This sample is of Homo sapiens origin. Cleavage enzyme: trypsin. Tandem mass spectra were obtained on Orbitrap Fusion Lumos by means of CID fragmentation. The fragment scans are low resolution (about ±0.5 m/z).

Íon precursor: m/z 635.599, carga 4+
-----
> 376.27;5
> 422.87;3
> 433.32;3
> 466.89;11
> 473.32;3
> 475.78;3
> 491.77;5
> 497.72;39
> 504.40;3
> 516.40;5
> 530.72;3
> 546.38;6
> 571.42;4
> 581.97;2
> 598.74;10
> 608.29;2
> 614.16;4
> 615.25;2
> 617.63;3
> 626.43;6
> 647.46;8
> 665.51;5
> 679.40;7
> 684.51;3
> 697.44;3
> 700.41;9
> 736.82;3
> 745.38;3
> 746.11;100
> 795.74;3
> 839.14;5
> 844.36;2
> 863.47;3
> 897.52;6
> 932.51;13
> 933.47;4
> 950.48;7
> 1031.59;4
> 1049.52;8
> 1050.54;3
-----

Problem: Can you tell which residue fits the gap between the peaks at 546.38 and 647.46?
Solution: The two peaks differ by 101.08; this matches threonine (T), residue mass 101.05.

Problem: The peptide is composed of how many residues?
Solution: 19 residues long.

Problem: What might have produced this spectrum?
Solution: (tmt)-VLEEYSVPC(cam)AHAAHVTGLK(tmt) (confident)

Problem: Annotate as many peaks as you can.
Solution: 746.11 is y12++, 497.72 is y12+++, 932.51 is b6-H2O, 466.89 is b6-H2O++, 598.74 is b14+++, 700.41 is b4, 647.46 is y4, 950.48 is b6, 546.38 is y3, 897.52 is b14++, 376.27 is y1, 839.14 is y14++, 1031.59 is b7-H2O, 571.42 is b3, 933.47 is b6-H2O isotope, 697.44 is y11++, 863.47 is b5, 581.97 is y9++